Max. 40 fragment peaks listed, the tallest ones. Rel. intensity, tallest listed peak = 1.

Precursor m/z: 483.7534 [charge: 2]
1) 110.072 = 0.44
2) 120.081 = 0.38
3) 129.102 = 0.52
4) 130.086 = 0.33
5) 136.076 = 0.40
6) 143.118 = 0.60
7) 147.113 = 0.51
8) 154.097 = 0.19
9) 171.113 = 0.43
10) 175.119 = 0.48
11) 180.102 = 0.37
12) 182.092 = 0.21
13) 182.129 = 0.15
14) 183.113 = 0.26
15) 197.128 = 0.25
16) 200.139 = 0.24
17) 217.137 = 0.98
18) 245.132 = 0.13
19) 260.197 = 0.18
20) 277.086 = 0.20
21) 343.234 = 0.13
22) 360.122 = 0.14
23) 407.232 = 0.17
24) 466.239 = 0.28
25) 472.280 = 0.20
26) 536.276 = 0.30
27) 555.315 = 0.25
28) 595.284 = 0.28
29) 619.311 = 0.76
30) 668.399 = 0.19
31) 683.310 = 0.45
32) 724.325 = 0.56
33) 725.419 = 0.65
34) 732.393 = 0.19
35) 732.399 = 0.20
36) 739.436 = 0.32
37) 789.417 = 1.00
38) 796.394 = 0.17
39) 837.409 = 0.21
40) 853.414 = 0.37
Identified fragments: [(129.10, "y1-H2O"), (130.09, "y1-NH3"), (143.12, "a2"), (147.11, "y1"), (171.11, "b2"), (260.20, "y2"), (343.23, "y3-CH4SO"), (407.23, "y3"), (472.28, "y4-CH4SO"), (536.28, "y4"), (619.31, "y5-CH4SO"), (683.31, "y5"), (732.39, "y6-CH4SO"), (789.42, "y7-CH4SO"), (796.39, "y6"), (853.41, "y7")]
Potential peptides: {"LGLM[Oxidation]EM[Oxidation]IK": "99%"}
Mods: oxidation on M4 and oxidation on M6
Chemical formula: C41H75N9O13S2
Error: -0.3 ppm
Share of listed intensity explained: 45%
Cleavages seen: 7 of 7
Precursor neutral mass: 965.492 Da

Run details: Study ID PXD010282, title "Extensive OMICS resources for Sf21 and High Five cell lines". Species in the dataset: Spodoptera frugiperda and Trichoplusia ni. Sample conditions: strain: Sf21; material: cells; extract: tryptic peptides, high pH reversed-phase prefractionated; method: MaxQuant Andromeda peak list, HCD FTMS. For digestion, trypsin was used. Multiply charged fragments may be listed at their singly charged m/z, since the data were charge-deconvoluted.